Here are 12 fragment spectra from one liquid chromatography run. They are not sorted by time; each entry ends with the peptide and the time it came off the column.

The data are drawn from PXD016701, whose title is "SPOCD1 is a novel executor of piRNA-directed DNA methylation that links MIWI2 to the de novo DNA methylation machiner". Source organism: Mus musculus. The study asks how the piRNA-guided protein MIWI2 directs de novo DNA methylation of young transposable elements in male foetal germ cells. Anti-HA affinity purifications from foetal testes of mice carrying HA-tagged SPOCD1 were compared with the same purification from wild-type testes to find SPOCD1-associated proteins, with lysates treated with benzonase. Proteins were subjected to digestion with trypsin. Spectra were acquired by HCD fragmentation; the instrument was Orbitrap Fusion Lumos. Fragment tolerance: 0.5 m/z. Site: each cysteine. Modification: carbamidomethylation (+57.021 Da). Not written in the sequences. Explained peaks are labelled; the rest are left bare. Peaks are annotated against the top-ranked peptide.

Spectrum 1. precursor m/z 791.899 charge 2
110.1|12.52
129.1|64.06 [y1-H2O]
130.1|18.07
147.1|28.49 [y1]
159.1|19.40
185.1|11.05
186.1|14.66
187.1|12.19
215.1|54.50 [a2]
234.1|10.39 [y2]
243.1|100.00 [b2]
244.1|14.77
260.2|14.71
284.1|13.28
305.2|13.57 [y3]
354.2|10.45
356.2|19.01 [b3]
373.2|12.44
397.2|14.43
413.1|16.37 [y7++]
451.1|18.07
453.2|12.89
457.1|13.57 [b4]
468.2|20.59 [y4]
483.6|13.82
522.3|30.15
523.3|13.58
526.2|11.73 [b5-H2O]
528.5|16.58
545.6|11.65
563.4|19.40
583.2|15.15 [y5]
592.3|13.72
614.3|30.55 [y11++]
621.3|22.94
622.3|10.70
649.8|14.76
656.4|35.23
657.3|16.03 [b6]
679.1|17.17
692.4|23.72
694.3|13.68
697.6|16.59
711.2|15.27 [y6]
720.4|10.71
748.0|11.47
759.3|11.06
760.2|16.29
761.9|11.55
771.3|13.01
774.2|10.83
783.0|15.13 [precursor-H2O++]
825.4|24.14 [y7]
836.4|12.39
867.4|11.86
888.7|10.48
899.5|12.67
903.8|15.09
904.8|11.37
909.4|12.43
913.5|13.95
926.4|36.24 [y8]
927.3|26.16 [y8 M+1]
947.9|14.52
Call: LEITSLTNQDYASK
How sure: high
Also possible: none
RT: 82.1 min

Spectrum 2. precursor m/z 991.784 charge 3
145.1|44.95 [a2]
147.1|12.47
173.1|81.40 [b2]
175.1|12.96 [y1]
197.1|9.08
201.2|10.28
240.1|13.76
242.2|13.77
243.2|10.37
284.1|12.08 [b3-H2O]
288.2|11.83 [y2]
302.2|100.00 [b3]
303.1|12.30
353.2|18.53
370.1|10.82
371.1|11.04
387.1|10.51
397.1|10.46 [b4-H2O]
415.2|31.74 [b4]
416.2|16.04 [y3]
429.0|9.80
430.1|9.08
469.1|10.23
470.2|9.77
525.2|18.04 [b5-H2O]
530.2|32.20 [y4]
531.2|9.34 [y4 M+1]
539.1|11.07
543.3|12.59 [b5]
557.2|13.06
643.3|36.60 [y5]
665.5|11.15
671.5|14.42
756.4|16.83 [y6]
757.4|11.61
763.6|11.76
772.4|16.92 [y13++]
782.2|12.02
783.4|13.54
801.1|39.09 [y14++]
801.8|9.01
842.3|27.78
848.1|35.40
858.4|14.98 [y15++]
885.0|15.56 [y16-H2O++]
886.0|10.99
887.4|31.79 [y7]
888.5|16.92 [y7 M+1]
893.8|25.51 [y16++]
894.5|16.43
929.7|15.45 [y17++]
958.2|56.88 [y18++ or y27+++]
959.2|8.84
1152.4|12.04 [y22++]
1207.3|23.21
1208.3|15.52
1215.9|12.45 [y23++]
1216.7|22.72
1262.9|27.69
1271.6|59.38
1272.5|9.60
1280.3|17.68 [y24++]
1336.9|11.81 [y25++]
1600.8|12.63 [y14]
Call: TAELQQDDSAGAADGHGSSCQMLLNQLR
How sure: high
Also possible: none
RT: 83.1 min

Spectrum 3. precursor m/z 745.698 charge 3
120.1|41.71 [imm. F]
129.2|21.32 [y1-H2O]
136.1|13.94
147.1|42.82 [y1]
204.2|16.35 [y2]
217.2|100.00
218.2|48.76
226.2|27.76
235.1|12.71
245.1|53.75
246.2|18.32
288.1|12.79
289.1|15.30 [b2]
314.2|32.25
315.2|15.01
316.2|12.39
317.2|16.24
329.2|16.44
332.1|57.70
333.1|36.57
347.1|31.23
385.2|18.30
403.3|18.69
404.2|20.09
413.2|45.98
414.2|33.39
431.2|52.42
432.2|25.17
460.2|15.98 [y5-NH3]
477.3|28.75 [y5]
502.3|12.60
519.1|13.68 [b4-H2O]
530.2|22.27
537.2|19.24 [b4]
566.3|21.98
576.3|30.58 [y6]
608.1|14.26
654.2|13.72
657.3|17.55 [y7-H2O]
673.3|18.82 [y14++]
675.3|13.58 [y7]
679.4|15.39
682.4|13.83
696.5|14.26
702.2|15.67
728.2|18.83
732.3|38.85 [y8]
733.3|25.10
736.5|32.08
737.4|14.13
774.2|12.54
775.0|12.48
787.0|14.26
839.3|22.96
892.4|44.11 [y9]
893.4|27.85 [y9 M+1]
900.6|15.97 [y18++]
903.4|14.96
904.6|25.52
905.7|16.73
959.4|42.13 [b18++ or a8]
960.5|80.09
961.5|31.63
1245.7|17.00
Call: [+42.0106]-MDFTQPKPATALCGVVSADGK
How sure: high
Also possible: none
RT: 103.8 min

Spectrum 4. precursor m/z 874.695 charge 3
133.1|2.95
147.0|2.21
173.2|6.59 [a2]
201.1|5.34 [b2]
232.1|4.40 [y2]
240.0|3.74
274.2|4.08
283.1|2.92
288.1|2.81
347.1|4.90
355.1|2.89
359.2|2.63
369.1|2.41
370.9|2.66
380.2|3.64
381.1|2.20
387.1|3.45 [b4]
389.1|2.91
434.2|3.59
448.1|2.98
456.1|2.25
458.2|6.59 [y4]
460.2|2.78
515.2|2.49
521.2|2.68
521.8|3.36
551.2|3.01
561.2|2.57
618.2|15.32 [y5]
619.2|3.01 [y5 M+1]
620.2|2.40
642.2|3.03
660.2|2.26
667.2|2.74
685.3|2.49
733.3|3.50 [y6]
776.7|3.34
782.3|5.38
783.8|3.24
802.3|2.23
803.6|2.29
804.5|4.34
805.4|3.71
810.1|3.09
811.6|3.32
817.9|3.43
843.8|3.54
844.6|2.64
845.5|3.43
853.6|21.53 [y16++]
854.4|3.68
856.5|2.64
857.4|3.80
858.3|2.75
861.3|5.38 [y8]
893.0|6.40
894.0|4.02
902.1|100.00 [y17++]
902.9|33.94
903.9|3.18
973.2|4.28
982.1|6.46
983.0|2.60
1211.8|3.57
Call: VTGECLCPPGKTGEDCGADCPEGR
How sure: high
Also possible: none
RT: 56.0 min

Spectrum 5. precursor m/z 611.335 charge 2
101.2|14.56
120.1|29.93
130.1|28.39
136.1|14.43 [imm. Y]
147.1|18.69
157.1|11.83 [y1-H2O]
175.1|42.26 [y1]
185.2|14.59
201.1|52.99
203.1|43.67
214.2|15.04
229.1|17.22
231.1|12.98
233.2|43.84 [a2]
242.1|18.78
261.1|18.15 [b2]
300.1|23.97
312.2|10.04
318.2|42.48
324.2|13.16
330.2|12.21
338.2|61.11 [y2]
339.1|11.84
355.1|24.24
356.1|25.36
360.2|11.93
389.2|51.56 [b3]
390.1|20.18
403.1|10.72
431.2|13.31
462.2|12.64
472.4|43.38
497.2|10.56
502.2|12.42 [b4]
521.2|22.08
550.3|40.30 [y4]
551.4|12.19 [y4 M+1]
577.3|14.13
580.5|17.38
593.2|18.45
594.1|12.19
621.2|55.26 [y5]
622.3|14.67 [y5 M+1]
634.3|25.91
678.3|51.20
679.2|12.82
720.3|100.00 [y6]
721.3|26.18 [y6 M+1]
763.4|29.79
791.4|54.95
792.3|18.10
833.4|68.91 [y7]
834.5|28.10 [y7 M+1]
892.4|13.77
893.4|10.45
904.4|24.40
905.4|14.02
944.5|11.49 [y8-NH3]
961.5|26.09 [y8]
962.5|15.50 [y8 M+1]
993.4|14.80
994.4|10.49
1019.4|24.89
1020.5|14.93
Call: FLQIVAPDYR
How sure: high
Also possible: none
RT: 91.8 min

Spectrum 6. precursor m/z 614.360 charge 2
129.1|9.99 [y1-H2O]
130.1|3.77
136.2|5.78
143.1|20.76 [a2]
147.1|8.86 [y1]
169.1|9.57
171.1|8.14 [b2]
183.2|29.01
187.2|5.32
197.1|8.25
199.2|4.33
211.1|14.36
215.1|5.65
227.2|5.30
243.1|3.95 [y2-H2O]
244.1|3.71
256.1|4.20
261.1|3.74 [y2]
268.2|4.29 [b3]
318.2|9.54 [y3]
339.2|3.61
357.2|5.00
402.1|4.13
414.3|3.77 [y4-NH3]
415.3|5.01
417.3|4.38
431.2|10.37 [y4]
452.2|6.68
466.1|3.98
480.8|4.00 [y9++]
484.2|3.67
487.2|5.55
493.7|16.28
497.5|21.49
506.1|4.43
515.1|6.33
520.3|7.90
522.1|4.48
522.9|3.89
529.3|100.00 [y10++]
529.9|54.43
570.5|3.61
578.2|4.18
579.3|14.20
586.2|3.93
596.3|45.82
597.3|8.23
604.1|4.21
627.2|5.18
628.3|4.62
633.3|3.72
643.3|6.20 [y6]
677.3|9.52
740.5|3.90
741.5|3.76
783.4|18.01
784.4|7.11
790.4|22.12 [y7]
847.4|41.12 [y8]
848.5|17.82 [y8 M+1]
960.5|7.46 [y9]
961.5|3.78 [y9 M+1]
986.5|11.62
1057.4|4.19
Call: GIPIGM[+15.9949]LVLGNK
How sure: high
Also possible: none
RT: 96.5 min

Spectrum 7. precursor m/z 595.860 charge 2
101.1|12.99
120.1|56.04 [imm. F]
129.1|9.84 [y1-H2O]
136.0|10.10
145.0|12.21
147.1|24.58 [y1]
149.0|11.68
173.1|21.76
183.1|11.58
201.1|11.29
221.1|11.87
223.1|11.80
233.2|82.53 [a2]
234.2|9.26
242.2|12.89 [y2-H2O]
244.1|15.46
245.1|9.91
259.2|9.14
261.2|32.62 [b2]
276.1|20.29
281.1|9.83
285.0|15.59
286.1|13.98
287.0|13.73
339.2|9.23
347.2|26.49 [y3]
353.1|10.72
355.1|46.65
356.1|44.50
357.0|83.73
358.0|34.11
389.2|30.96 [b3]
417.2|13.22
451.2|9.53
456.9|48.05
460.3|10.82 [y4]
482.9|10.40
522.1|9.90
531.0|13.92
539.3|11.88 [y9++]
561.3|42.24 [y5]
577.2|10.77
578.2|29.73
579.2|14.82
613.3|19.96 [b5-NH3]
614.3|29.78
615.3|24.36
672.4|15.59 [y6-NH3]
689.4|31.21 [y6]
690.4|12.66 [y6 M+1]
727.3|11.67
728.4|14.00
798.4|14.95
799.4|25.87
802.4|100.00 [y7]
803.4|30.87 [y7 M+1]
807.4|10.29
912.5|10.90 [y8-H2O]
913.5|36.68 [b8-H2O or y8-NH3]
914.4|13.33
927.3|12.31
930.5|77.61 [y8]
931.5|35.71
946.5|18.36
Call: LFQLQTLSLK
How sure: high
Also possible: none
RT: 101.2 min

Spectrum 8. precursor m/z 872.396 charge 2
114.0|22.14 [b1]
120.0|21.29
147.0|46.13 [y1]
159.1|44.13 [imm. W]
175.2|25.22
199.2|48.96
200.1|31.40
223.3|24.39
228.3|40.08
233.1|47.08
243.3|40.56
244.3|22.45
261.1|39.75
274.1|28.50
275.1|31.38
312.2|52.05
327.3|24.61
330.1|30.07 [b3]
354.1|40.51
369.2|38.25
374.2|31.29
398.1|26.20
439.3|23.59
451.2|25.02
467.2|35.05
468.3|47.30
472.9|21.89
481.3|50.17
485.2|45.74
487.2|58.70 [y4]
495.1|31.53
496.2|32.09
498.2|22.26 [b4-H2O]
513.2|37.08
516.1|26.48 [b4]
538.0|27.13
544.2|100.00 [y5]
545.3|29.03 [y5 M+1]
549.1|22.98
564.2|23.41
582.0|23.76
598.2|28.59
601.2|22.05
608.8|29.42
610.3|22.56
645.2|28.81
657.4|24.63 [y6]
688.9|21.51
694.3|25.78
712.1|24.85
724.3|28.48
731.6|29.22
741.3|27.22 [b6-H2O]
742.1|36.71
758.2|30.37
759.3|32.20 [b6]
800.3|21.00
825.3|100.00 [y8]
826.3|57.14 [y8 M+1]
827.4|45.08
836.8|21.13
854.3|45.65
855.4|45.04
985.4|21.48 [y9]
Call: [+42.0106]-AESWQDCPALGPGWK
How sure: high
Also possible: none
RT: 112.6 min

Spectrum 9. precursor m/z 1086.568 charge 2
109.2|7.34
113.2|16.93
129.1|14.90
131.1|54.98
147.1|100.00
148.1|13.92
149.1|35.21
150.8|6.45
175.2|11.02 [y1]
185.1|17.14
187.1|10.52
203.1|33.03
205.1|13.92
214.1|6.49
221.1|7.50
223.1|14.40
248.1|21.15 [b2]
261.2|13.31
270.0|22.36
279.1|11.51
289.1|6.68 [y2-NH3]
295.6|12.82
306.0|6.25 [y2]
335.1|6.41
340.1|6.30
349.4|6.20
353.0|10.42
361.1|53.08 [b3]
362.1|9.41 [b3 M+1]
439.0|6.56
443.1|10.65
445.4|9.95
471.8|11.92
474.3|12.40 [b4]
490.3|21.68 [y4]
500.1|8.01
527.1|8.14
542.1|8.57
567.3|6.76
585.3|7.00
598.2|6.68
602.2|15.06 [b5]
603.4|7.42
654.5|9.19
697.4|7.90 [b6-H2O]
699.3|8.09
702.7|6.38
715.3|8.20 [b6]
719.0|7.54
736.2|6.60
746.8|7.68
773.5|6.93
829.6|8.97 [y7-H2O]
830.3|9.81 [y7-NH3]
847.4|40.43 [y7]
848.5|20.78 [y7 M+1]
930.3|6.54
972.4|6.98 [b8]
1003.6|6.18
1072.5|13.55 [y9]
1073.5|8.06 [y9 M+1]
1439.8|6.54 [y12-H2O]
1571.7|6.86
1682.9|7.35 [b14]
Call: SCLLQLQEQPQPFLALMR
How sure: high
Also possible: none
RT: 125.3 min

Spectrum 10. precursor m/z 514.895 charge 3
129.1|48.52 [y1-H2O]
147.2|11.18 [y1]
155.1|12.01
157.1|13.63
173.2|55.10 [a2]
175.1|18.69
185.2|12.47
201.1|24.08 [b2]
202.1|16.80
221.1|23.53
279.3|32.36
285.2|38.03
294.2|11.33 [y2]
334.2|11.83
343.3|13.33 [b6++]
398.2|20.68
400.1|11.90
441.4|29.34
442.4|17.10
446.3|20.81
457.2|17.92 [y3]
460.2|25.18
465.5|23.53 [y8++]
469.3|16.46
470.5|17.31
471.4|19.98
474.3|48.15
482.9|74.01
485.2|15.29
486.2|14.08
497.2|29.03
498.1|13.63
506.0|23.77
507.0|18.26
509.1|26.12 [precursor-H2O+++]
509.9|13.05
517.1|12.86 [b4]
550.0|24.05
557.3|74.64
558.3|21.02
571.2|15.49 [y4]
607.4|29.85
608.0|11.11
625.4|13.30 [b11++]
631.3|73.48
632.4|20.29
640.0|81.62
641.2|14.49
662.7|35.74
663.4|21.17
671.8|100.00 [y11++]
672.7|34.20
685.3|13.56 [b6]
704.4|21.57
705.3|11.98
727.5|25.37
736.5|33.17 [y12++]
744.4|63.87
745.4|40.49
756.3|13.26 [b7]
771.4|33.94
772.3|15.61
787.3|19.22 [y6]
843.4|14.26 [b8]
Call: AECRPAASENYM[+15.9949]K
How sure: high
Also possible: none
RT: 34.1 min

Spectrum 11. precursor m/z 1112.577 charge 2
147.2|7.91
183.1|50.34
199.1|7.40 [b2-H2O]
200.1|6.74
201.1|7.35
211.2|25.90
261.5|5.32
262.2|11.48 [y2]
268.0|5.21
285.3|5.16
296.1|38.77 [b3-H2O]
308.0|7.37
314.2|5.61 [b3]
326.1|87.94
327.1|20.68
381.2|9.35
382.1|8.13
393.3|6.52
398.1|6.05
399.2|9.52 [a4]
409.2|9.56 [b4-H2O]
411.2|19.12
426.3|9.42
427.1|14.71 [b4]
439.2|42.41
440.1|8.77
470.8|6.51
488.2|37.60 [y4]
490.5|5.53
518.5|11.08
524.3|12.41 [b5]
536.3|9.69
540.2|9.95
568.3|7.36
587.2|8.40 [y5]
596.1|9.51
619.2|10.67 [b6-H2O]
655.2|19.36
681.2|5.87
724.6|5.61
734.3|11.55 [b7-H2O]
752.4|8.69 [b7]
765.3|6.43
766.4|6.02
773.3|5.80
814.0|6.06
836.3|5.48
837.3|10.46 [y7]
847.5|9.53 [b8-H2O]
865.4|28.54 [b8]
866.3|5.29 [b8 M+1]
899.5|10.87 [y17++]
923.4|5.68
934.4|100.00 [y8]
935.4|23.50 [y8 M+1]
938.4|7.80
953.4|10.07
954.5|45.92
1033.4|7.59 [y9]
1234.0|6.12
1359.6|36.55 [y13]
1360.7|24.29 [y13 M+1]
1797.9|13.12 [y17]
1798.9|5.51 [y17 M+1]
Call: ESPIPIDIPSAAVPSYVPESR
How sure: high
Also possible: none
RT: 114.8 min

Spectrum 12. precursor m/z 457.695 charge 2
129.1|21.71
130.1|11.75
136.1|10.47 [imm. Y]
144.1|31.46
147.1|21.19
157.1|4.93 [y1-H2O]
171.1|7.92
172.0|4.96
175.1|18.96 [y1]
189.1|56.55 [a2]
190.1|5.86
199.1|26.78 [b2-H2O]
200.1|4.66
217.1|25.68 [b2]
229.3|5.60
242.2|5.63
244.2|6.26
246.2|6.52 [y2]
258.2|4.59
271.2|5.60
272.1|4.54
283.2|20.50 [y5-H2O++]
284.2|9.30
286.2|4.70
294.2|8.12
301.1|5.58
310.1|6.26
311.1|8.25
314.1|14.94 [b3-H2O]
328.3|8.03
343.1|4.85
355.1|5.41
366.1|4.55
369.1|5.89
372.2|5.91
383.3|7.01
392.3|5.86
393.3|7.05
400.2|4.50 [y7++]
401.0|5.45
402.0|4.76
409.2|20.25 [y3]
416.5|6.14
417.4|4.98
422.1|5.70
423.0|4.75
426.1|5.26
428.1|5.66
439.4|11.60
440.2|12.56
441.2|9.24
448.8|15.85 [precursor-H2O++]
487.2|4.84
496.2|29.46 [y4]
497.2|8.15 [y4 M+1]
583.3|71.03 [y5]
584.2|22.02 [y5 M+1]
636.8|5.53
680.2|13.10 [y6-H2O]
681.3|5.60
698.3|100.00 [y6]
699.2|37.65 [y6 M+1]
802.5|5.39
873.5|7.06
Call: DTDSSYAR
How sure: high
Also possible: none
RT: 31.9 min